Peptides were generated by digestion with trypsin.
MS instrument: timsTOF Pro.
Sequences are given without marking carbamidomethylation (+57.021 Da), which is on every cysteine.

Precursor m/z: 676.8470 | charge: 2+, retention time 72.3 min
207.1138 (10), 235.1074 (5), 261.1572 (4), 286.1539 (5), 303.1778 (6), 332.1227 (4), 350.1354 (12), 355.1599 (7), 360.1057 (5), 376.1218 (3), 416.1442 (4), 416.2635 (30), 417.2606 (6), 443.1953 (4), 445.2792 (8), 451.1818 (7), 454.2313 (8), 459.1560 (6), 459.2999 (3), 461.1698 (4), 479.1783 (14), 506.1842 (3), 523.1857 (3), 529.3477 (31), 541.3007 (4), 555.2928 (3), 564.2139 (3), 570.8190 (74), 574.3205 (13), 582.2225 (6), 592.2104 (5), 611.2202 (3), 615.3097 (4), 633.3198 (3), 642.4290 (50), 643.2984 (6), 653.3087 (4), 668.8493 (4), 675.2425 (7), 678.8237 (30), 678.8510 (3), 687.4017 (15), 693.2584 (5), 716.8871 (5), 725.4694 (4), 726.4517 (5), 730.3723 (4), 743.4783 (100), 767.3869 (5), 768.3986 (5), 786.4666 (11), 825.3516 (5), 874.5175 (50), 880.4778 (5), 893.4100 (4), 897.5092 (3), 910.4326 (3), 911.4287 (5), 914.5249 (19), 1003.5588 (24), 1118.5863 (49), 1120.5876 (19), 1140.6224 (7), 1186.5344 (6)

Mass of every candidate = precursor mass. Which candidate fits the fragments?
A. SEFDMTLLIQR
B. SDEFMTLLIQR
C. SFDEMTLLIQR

Best fit: C
b and y ions matched in the spectrum: 8 for A, 8 for B and 11 for C.

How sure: 99%
Explained peaks: 207.1138 a2; 235.1074 b2; 286.1539 y2-17; 303.1778 y2; 332.1227 b3-18; 350.1354 b3; 416.2635 y3; 451.1818 a4; 461.1698 b4-18; 479.1783 b4; 523.1857 int. FDEM; 529.3477 y4; 592.2104 b5-18; 642.4290 y5; 693.2584 b6-18; 725.4694 y6-18; 726.4517 y6-17; 743.4783 y6; 874.5175 y7; 1003.5588 y8; 1118.5863 y9